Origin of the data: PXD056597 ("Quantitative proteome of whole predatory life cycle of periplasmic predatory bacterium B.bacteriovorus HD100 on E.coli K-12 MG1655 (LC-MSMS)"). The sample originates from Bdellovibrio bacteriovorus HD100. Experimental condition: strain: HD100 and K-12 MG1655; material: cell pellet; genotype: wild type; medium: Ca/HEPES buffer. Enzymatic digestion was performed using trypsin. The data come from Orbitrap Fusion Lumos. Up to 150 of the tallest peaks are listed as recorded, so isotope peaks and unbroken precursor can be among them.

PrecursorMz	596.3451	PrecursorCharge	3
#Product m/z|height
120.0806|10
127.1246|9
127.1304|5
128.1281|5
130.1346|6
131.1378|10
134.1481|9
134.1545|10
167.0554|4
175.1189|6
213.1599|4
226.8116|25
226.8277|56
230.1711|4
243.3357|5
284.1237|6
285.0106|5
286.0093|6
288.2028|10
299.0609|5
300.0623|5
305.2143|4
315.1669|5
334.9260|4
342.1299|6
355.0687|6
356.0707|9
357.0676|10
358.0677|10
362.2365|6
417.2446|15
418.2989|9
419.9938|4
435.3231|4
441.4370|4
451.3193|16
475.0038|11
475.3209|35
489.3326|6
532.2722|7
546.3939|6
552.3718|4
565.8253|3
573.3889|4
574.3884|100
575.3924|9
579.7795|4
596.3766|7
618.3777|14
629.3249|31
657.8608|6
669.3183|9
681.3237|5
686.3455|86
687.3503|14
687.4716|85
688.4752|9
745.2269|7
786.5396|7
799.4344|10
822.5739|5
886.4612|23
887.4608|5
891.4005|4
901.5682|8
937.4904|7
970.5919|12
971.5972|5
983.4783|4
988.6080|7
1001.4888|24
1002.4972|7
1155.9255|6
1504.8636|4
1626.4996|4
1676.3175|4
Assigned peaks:
175.1189: y1 +R
288.2028: y2 +L
417.2446: y3 +E
532.2722: y4 +D
629.3249: y5 +P
315.1669: y5^2+
686.3455: y6 +G
799.4344: y7 +I
886.4612: y8 +S
1001.4888: y9 +D
362.2365: b1 +[+304.2071]-G
475.3209: b2 +L
574.3884: b3 +V
687.4716: b4 +L
786.5396: b5 +V
901.5682: b6 +D
988.6080: b7 +S
669.3183: y6-NH3
983.4783: y9-H2O
970.5919: b7-H2O
546.3939: a3
213.1599: internal-LV
342.1299: internal-PDE
305.2143: intact tag
127.1246: reporter
127.1304: reporter
128.1281: reporter
130.1346: reporter
131.1378: reporter
134.1481: reporter
134.1545: reporter
575.3924: b3 isotope
687.3503: y6 isotope
688.4752: b4 isotope
887.4608: y8 isotope
971.5972: b7-H2O isotope
1002.4972: y9 isotope
Plausible peptides:
1) [+304.2071]-GLVLVDSIGPDELR (99%)
Elemental formula: C73[13C]7H136N18[15N]2O25
Calculated mass: 1786.0161 Da
Mass error: -1.5 ppm
Intensity explained: 66%
Bonds covered: 13 of 13
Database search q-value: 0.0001
Protein: phosphoribosylaminoimidazolesuccinocarboxamide synthase (Bd3007, Q6MIY7)
Organism: Bdellovibrio bacteriovorus